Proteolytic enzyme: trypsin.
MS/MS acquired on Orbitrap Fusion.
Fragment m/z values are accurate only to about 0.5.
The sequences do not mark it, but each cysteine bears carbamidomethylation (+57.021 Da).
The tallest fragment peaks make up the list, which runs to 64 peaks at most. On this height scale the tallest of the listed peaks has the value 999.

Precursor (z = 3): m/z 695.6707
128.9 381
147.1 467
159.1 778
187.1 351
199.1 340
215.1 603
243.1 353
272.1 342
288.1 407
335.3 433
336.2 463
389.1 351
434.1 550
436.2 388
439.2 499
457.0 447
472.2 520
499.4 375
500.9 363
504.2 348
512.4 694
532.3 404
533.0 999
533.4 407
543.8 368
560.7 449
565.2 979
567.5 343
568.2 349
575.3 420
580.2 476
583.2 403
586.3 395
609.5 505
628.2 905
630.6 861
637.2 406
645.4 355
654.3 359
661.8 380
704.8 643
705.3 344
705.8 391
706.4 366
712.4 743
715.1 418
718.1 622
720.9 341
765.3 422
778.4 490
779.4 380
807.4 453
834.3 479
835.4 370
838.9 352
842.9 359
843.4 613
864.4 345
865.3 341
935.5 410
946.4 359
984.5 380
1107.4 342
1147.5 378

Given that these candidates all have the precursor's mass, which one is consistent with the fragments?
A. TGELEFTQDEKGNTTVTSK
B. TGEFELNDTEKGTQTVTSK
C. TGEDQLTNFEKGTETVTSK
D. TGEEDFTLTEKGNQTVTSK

Answer: A
In terms of matched b and y ions, the counts are 12 for A, 7 for B, 8 for C and 9 for D.

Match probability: 0.99
Peak identities: 147.1 -> y1, 335.3 -> y3, 807.4 -> y8, 935.5 -> y9, 533.0 -> y10^2, 654.3 -> y12^2, 704.8 -> y13^2, 843.4 -> y15^2, 159.1 -> b2, 288.1 -> b3, 778.4 -> b7 or y14^2